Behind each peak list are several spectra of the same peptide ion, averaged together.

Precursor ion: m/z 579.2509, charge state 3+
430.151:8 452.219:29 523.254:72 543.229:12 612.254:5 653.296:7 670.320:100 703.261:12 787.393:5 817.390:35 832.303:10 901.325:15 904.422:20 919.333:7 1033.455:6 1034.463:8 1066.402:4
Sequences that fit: {"GQEDLC(cam)ESFFAYNR": 0.99}
Modifications: carbamidomethylation on C6 | Elemental formula: C75H106N20O26S | Calculated mass: 1734.7308 Da | Explained intensity: 97%
Fragment annotation:
y3	452.219
y4	523.254
y5	670.320
y6	817.390
y7	904.422
y8	1033.455
b4	430.151
b5	543.229
b6	703.261
b7	832.303
b8	919.333
b9	1066.402
y5-NH3	653.296
b8-H2O	901.325
y8 isotope	1034.463

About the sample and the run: The sample was taken from Zea mays. For these spectra the fragmentation method was CID.